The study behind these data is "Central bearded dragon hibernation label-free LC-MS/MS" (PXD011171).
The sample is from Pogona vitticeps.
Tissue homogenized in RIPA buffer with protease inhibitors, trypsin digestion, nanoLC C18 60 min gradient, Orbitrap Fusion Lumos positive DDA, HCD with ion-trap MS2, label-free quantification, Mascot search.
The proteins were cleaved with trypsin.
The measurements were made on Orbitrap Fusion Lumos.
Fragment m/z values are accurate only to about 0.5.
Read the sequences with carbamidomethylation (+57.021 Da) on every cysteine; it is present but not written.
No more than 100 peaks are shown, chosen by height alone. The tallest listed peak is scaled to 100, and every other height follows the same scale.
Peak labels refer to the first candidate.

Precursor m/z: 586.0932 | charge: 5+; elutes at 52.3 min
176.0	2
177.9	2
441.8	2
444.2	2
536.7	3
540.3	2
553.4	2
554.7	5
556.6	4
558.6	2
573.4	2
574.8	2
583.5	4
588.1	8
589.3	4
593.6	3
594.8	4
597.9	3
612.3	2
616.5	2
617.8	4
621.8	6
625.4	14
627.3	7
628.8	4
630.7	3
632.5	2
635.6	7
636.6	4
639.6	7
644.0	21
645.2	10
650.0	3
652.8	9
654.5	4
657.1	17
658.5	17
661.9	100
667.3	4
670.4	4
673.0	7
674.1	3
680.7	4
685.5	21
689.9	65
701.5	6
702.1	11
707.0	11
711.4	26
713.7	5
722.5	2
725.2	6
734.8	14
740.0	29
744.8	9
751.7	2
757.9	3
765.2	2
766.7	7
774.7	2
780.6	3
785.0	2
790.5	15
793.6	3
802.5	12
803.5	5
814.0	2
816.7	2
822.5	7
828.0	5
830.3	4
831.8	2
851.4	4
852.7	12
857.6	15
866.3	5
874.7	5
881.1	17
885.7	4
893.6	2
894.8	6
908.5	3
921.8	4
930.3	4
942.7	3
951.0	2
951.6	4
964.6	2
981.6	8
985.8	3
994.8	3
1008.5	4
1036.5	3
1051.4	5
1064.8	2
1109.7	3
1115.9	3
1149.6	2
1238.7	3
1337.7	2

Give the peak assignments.
y4 at 553.4 | y7 at 852.7 | y8 at 981.6 | y9 at 1109.7 | y10 at 1238.7 | y11 at 1337.7 | y13 2+ at 802.5 | b12 2+ at 661.9 | y14-H2O 2+ at 857.6

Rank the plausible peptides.
SSIASNHELQQQHEVEKELDALQHR (confidence 99%)